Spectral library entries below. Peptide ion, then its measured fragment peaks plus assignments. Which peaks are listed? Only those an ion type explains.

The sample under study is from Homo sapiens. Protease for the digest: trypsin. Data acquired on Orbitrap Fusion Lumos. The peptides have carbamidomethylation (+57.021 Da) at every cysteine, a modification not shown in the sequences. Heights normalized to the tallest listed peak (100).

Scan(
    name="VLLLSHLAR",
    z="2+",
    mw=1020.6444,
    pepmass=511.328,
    mz=[110.071, 175.119, 185.165, 199.181, 213.160, 225.096, 227.176, 246.157, 248.654, 251.150, 292.170, 326.244, 338.180, 348.711, 359.241, 396.250, 405.254, 451.263, 461.796, 479.272, 496.300, 583.331, 679.387, 696.415, 791.490, 792.470, 809.499, 922.583],
    intensity=[18, 15, 66, 18, 64, 2, 11, 6, 5, 3, 12, 21, 3, 13, 7, 3, 26, 2, 19, 2, 18, 74, 3, 77, 3, 3, 100, 13],
    label=["imm H", "y_1", "a_2", "internal-LL-CO", "b_2", "internal-SH", "internal-LL", "y_2", "y_4²⁺", "internal-HL", "y_5²⁺", "b_3", "internal-LSH", "y_6²⁺", "y_3", "y_7-H2O²⁺", "y_7²⁺", "internal-LLSH", "y_8²⁺", "y_4-NH3", "y_4", "y_5", "y_6-NH3", "y_6", "y_7-H2O", "y_7-NH3", "y_7", "y_8"]
)
Estimated confidence: 0.99